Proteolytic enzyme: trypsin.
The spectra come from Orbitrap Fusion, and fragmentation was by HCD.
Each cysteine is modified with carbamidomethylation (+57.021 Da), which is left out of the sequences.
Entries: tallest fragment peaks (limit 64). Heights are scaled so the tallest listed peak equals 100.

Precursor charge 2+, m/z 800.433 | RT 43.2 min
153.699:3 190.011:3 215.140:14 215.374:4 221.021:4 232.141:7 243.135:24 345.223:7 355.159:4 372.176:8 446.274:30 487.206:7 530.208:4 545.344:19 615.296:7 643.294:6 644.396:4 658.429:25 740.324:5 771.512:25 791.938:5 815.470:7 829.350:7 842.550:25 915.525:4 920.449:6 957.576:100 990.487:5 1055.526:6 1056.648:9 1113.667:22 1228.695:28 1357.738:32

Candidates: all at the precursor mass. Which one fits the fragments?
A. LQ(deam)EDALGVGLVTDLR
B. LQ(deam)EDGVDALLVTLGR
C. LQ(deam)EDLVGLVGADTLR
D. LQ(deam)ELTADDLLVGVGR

The peptide is LQ(deam)EDGVDALLVTLGR (B). Matched ions (b and y): 6 for A, 18 for B, 6 for C and 5 for D.

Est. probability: 95%
Peak labels: 215.140 a2 | 232.141 y2 | 243.135 b2 | 345.223 y3 | 372.176 b3 | 446.274 y4 | 487.206 b4 | 545.344 y5 | 615.296 a6 | 643.294 b6 | 658.429 y6 | 771.512 y7 | 829.350 b8 | 842.550 y8 | 957.576 y9 | 1055.526 b10 | 1056.648 y10 | 1113.667 y11 | 1228.695 y12 | 1357.738 y13